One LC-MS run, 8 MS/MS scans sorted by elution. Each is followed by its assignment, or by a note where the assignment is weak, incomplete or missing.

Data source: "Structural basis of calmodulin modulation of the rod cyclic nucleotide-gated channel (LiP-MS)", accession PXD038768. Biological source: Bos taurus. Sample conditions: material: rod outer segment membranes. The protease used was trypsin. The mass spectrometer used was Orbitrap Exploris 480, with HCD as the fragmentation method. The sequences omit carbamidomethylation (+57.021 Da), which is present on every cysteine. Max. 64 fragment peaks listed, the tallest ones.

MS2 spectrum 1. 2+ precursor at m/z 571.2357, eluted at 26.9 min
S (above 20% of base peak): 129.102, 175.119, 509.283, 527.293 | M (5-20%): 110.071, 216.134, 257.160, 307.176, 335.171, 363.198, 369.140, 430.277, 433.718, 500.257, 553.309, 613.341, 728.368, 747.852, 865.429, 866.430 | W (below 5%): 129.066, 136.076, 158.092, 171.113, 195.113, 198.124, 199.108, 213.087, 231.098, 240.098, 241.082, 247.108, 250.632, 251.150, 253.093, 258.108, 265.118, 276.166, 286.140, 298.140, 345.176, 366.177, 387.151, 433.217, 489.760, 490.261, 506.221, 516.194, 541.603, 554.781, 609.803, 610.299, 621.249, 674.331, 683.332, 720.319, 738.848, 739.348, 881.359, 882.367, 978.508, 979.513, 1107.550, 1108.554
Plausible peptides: {"EYEVDSEDR": "more likely than not"}
Neutral mass: 1140.457 Da
Fragment assignments: 175.12 is y1; 158.09 is y1-NH3; 621.25 is y5; 265.12 is a2; 136.08 is Y immonium; 506.22 is y4; 720.32 is y6

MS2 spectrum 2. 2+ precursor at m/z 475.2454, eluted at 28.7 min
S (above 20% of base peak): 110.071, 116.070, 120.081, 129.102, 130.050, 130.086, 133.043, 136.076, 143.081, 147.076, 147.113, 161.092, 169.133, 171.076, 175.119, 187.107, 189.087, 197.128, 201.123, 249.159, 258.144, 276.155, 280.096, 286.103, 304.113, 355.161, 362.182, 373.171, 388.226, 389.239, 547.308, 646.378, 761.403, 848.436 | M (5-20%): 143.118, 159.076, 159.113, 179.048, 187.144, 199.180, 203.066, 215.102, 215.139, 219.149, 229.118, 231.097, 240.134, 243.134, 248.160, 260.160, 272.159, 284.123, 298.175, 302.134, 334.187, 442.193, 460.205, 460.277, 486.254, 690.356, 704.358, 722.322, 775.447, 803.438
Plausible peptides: {"TSDVSAIEK": "almost certain"}
Modifications: none
Protein: Hexokinase-1 (HK1, P27595)
Neutral mass: 948.476 Da
Fragment assignments: 161.09 is a2; 761.40 is y7; 129.10 is y1-H2O; 547.31 is y5; 189.09 is b2; 848.44 is y8; 258.14 is y2-H2O; 147.11 is y1; 646.38 is y6; 276.16 is y2; 389.24 is y3; 130.09 is y1-NH3; 286.10 is b3-H2O; 373.17 is internal DVSA; 304.11 is b3; 171.08 is b2-H2O; 460.28 is y4; 284.12 is internal SDV-H2O; 272.16 is internal SAI; 302.13 is internal SDV

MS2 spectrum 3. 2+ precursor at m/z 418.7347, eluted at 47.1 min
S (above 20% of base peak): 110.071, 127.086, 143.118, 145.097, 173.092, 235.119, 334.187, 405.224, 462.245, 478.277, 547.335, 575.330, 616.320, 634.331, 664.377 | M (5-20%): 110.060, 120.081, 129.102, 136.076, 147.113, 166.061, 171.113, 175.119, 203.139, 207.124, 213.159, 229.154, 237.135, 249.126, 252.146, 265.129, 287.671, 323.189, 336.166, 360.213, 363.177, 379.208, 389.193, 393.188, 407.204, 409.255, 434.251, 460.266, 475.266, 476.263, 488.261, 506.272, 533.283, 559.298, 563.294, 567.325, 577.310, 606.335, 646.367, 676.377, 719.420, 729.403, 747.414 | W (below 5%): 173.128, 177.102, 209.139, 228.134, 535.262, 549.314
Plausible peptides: {"FRTATGAI": "almost certain"}
Modifications: none
Protein: Transformation/transcription domain associated protein (TRRAP, A0AAA9SH40)
Neutral mass: 835.455 Da
Fragment assignments: 634.33 is b6; 616.32 is b6-H2O; 405.22 is b3; 606.34 is a6; 203.14 is y2; 120.08 is F immonium; 476.26 is b4; 577.31 is b5; 559.30 is b5-H2O; 549.31 is a5

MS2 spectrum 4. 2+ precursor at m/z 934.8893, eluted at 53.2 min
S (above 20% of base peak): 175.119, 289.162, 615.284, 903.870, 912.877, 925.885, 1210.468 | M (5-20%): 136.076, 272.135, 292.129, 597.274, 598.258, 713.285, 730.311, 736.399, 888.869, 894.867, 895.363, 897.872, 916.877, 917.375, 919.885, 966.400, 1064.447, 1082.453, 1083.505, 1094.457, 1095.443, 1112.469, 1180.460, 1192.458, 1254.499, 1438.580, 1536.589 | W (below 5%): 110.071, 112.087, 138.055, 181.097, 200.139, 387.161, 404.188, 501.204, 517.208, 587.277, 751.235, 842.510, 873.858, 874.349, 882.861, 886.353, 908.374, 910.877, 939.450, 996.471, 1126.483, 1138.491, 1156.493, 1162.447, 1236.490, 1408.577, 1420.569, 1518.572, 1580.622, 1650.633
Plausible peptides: {"YQLSIHETEDPNDNR, carrying a calcium ion in place of two protons (+37.947 Da) at an undetermined site": "about even"}
Neutral mass: 1867.764 Da
Fragment assignments: 615.28 is y5; 289.16 is y2; 925.89 is p-H2O 2+; 175.12 is y1; 1254.50 is b10; 597.27 is y5-H2O; 272.14 is y2-NH3; 598.26 is y5-NH3; 292.13 is b2; 713.29 is y6-NH3; 730.31 is y6; 136.08 is Y immonium; 387.16 is y3-NH3; 110.07 is H immonium; 1580.62 is b13; 112.09 is R-NH3 immonium; 501.20 is y4-NH3; 404.19 is y3; 1236.49 is b10-H2O

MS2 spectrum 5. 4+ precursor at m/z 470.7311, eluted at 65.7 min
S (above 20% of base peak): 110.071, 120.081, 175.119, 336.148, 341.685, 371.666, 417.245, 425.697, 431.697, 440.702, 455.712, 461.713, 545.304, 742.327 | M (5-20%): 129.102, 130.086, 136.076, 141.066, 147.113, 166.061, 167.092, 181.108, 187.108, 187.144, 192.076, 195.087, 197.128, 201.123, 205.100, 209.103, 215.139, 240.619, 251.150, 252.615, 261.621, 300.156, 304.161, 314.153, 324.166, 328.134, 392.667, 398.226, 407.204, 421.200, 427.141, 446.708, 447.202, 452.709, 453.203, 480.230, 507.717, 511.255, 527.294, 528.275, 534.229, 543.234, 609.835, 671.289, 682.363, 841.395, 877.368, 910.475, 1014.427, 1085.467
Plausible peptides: {"AHRDFDVEDLHQLER": "almost certain"}
Modifications: none
Protein: Regulator of G-protein signaling 9-binding protein (RGS9BP, Q8MJG0)
Neutral mass: 1878.895 Da
Fragment assignments: 110.07 is H immonium; 545.30 is y4; 120.08 is F immonium; 341.69 is y5 2+; 175.12 is y1; 371.67 is b6 2+; 742.33 is b6; 417.25 is y3; 682.36 is y5; 398.23 is y6 2+; 240.62 is b4 2+; 543.23 is b9 2+; 1085.47 is b9; 528.28 is y4-NH3; 251.15 is internal LH; 209.10 is b2; 304.16 is y2; 511.26 is y8-H2O 2+; 534.23 is b9-H2O 2+; 527.29 is y4-H2O; 314.15 is b5 2+; 841.40 is b7; 421.20 is b7 2+; 181.11 is a2; 910.48 is y7; 480.23 is b4

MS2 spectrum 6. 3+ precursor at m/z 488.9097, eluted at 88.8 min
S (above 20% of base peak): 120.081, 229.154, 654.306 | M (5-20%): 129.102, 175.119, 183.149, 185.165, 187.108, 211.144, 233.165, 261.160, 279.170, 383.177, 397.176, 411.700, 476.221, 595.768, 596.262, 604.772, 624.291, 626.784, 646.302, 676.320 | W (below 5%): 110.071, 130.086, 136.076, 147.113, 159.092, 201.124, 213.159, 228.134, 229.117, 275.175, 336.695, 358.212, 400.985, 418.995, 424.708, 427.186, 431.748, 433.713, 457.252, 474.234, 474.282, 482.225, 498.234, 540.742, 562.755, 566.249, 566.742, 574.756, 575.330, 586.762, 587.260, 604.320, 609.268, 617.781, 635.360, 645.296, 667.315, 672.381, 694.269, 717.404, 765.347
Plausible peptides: {"IVQEEGVPTLWR plus a calcium ion in place of two protons (+37.947 Da), site not determined": "highly likely"}
Protein: Mitochondrial 2-oxoglutarate/malate carrier protein (SLC25A11, P22292)
Neutral mass: 1463.707 Da
Fragment assignments: 676.32 is y11 2+; 185.17 is a2; 626.78 is y10 2+; 175.12 is y1; 672.38 is y5; 617.78 is y10-H2O 2+; 667.32 is y11-H2O 2+; 575.33 is y4; 474.28 is y3; 457.25 is y3-NH3; 498.23 is y8 2+; 562.76 is y9 2+; 213.16 is b2; 694.27 is b6; 336.70 is y5 2+; 159.09 is W immonium

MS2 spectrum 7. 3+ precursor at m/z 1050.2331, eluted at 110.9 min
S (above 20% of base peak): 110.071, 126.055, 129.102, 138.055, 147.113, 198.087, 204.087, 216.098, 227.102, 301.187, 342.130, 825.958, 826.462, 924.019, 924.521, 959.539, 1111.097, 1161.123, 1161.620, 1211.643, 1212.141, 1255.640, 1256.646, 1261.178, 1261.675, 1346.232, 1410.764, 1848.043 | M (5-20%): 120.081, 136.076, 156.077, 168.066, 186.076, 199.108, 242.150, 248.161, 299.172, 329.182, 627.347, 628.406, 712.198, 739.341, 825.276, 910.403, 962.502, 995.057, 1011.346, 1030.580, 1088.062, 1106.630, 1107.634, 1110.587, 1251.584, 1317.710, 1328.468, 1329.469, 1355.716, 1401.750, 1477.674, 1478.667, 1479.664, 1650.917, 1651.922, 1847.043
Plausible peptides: {"GSALQGLVTTCAAAPVPGRPHPFFSPALVTK with an M+1 precursor": "almost certain"}
Modifications: only the fixed ones
Protein: Rhodopsin kinase GRK7 (GRK7, Q8WMV0)
Neutral mass: 3147.677 Da (M+1 peak)
Fragment assignments: 1212.14 is y23 2+ M+1; 1261.68 is y24 2+ M+1; 1211.64 is y23 2+; 198.09 is b3-H2O; 924.52 is y17 2+ M+1; 1346.23 is y26 2+; 1111.10 is y21 2+ M+1; 1161.62 is y22 2+ M+1; 924.02 is y17 2+; 1261.18 is y24 2+; 129.10 is y1-H2O; 147.11 is y1; 826.46 is y15 2+ M+1; 110.07 is H immonium; 1848.04 is y17 M+1; 1161.12 is y22 2+; 825.96 is y15 2+; 301.19 is a4; 959.54 is y18 2+; 216.10 is b3; 1110.59 is y21 2+; 329.18 is b4; 628.41 is y6; 1030.58 is y20 2+; 1651.92 is y15 M+1; 299.17 is internal LQG; 248.16 is y2; 120.08 is F immonium; 1401.75 is y27-NH3 2+; 1107.63 is y10 M+1; 1650.92 is y15; 1847.04 is y17; 1106.63 is y10; 1317.71 is y25 2+; 627.35 is b7; 995.06 is y19 2+

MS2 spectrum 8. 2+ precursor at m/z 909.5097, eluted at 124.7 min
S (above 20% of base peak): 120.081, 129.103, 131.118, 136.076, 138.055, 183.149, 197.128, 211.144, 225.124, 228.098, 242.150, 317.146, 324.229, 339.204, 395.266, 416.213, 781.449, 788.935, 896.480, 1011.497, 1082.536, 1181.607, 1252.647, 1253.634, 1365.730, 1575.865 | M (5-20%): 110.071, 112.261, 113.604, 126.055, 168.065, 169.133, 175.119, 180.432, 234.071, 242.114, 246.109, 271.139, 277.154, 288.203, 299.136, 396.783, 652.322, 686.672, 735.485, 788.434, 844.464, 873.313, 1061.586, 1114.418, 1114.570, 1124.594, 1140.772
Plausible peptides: {"IQPILAVADDGWHILR with an M+1 precursor": "almost certain"}
Modifications: none
Protein: Ectonucleotide pyrophosphatase/phosphodiesterase family member 5 (ENPP5, F1N5W4)
Neutral mass: 1817.005 Da (M+1 peak)
Fragment assignments: 1082.54 is y9; 1252.65 is y11; 211.14 is internal PI; 1575.87 is y14; 183.15 is internal PI-CO; 1181.61 is y10; 242.15 is b2; 1365.73 is y12; 781.45 is y6; 324.23 is internal PIL; 395.27 is internal PILA; 896.48 is y7; 788.94 is y14 2+ M+1; 1011.50 is y8; 225.12 is b2-NH3; 339.20 is b3; 788.43 is y14 2+; 175.12 is y1; 735.49 is b7; 288.20 is y2; 110.07 is H immonium